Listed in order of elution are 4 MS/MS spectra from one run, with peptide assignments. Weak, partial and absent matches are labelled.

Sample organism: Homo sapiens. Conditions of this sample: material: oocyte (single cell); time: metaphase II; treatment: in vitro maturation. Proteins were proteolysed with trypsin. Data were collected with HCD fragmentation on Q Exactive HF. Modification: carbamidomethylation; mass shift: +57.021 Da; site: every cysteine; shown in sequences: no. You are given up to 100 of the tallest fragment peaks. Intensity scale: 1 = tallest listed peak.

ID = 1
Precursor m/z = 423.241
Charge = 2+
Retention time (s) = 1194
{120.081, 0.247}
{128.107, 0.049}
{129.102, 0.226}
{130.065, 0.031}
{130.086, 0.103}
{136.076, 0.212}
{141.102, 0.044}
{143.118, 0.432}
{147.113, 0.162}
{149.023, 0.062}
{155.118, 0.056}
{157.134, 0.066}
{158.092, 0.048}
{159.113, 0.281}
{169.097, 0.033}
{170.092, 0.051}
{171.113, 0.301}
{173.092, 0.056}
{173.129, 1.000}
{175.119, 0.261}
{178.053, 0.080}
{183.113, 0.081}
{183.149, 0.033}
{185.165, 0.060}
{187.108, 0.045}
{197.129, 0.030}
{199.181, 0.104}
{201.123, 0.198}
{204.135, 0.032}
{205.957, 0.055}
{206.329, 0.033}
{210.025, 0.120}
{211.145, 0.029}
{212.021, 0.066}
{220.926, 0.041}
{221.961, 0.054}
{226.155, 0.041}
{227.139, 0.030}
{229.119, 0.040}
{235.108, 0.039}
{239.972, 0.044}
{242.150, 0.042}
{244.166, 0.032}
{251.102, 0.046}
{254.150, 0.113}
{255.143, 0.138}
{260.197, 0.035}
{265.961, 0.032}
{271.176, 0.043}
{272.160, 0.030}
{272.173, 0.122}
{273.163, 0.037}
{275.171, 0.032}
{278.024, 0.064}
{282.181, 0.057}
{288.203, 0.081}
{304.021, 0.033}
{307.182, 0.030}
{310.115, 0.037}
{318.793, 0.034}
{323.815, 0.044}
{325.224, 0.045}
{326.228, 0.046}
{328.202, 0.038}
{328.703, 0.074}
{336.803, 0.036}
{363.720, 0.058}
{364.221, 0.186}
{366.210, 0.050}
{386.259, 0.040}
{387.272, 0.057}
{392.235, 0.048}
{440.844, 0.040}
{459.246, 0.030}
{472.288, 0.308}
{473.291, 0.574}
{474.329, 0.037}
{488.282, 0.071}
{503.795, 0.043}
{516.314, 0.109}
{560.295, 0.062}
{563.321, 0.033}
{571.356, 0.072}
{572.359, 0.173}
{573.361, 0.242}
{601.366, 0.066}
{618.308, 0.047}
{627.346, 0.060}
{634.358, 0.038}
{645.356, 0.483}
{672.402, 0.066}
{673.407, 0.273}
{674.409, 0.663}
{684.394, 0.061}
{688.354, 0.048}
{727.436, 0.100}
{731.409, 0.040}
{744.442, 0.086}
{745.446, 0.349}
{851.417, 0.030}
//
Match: SIEEVLR, toss-up, 40%; or SLEEVLR, toss-up, 40%
I/L variants: identical fragment masses.
Fragment matches (first sequence): y1-NH3 = 158.092; a2 = 173.129; y1 = 175.119; b2-H2O = 183.113; b2 = 201.123; y2-NH3 = 271.176; y2 = 288.203; y3 = 387.272; y4 = 516.314; y5-H2O = 627.346; y5 = 645.356
Further peaks fit a co-eluting peptide: VATVSLPR, 2+, precursor 421.76. Ions: b2 = 171.113; b3 = 272.160; y2 = 272.173; y4 = 472.288; y5 = 571.356; y6 = 672.402

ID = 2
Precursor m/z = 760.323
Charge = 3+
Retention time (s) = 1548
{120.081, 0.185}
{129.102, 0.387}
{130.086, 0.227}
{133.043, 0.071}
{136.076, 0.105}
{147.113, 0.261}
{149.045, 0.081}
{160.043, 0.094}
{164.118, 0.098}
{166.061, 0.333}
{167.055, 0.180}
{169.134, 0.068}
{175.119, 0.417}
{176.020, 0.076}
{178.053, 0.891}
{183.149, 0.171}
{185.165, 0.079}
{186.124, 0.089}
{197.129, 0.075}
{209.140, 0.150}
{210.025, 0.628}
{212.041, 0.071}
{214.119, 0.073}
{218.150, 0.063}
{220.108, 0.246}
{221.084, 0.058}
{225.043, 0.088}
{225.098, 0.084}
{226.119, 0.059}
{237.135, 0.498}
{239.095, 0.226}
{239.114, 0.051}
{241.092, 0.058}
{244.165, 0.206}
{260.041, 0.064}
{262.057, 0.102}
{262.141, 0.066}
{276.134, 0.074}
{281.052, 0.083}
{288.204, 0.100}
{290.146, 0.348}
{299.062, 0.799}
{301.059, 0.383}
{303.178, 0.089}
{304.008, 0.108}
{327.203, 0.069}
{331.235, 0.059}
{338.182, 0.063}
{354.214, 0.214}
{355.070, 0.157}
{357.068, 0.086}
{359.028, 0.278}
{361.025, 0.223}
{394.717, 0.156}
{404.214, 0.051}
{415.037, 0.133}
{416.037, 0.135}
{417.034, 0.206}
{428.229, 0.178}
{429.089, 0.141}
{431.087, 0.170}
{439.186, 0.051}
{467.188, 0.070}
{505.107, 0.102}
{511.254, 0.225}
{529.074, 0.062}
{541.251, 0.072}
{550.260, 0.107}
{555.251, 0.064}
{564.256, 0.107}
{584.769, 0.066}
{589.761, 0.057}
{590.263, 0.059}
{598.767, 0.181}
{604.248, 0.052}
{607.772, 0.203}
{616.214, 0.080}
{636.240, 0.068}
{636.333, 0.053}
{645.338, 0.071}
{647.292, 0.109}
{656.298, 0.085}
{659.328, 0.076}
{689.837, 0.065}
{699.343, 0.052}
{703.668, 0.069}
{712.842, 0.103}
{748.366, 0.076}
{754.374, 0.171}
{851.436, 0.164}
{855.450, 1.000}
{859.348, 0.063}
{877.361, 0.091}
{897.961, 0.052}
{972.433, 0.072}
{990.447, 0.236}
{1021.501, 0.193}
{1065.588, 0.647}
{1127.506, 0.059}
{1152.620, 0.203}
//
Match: not identified

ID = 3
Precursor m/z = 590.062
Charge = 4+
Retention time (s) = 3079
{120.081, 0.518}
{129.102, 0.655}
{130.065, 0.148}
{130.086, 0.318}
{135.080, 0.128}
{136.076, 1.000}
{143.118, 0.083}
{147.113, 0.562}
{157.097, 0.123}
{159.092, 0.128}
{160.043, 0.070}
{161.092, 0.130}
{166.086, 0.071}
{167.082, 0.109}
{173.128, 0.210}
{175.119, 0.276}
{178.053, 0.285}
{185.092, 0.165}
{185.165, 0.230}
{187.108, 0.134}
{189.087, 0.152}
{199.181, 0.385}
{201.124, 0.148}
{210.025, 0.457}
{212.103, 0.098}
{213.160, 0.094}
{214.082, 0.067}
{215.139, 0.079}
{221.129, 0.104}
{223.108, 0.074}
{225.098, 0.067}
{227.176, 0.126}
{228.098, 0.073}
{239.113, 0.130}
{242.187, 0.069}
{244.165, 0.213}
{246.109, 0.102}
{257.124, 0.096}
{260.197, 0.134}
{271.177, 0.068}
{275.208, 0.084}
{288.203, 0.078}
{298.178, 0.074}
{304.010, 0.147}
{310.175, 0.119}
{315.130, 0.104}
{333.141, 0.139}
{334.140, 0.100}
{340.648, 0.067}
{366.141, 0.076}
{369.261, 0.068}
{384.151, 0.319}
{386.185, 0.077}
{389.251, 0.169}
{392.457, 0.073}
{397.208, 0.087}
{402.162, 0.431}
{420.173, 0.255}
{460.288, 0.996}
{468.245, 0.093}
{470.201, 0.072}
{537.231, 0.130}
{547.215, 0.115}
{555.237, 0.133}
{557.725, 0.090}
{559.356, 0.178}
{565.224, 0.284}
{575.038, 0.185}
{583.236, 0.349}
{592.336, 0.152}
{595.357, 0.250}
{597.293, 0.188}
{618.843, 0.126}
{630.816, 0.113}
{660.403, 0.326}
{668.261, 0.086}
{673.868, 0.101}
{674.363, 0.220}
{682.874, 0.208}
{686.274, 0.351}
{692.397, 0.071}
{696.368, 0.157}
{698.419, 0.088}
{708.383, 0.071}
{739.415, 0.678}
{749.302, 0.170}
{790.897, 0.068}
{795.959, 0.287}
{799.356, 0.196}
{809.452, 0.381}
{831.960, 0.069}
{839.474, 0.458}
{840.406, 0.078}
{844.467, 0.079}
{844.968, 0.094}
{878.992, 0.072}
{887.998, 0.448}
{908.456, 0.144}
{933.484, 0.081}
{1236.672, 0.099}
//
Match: unknown

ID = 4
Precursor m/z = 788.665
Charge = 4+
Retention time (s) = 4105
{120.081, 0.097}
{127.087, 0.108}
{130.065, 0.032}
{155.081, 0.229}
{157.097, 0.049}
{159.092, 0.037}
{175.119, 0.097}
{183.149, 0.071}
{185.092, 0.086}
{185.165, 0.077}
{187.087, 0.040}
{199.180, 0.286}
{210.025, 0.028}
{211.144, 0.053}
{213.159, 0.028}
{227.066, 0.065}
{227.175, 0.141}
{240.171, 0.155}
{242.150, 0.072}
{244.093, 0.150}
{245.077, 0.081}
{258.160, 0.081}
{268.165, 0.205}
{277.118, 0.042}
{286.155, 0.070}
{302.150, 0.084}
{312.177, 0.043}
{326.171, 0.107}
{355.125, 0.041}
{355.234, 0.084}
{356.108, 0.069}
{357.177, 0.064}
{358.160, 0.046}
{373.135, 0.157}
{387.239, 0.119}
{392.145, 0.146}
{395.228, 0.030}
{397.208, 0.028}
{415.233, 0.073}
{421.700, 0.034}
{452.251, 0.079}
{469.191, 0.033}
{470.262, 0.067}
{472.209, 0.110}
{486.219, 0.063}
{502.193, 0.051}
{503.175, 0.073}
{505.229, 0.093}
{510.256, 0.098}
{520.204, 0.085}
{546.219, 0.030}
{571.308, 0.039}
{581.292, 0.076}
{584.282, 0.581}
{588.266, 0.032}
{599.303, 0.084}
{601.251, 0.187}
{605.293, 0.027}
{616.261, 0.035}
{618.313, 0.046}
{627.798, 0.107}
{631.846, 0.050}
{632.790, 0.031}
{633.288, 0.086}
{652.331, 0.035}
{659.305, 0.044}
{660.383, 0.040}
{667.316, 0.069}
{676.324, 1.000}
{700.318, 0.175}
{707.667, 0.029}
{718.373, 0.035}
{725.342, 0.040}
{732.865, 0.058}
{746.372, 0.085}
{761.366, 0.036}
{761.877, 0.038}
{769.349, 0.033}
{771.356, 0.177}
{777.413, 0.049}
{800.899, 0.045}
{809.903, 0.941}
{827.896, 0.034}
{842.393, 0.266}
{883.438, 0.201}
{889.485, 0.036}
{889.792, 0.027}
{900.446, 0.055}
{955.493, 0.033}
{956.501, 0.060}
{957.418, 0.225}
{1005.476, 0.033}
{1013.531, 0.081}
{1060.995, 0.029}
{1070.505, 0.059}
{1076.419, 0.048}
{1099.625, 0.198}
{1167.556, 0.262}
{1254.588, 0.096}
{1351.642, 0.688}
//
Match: unidentified